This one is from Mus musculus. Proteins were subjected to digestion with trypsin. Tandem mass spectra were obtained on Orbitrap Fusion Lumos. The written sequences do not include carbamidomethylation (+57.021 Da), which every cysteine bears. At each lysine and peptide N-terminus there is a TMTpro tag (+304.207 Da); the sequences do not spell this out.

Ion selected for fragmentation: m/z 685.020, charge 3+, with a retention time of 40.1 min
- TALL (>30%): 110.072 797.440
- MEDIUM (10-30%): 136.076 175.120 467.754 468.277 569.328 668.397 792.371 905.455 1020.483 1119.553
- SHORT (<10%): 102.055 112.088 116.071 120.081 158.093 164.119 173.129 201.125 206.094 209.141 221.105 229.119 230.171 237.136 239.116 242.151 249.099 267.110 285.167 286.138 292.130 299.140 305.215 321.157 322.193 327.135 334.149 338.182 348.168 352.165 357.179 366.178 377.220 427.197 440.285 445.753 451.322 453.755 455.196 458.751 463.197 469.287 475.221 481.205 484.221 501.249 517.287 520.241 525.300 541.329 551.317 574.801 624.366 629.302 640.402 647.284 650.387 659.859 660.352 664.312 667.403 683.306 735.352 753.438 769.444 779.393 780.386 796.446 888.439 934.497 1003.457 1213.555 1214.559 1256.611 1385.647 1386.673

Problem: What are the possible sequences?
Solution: YTVEHVDLGAYYYR (very strong)

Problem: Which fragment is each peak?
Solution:
110.072  imm(H)
797.440  b4
1020.483  y8
905.455  y7
569.328  b2
668.397  b3
136.076  imm(Y)
792.371  y6
1119.553  y9
468.277  b1
175.120  y1
467.754  b5^2+
574.801  b7^2+
769.444  a4
102.055  imm(E)
321.157  y2-NH3
267.110  int EH
209.141  int HV-CO
551.317  b2-H2O
640.402  a3
484.221  y3-NH3
249.099  int EH-H2O
299.140  int YY-CO
650.387  b3-H2O
1256.611  y10
357.179  int DLGA
664.312  y4
292.130  int GAY
158.093  y1-NH3
659.859  b9^2+
440.285  a1
237.136  int HV
338.182  y2
735.352  y5
352.165  int HVD
327.135  int YY
305.215  whole tag
501.249  y3
366.178  int VEH
1003.457  y8-NH3
1385.647  y11
201.125  int TV
541.329  a2
112.088  imm(R-NH3)
647.284  y4-NH3
934.497  b5
242.151  int LGA
517.287  b6^2+
348.168  int VEH-H2O
229.119  int VE
455.196  int GAYY
481.205  int EHVD
239.116  int EH-CO
173.129  int TV-CO
458.751  b5-H2O^2+

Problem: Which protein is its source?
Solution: Signal-induced proliferation-associated 1-like protein 1 (Sipa1l1, Q8C0T5), residues 480 to 493.

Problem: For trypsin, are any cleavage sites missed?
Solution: No missed cleavages.

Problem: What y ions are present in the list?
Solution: y1, y2, y3, y4, y5, y6, y7, y8, y9, y10 and y11.

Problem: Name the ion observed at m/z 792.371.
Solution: It is y6 at m/z 792.371: the last 6 residues (GAYYYR), charge 1+.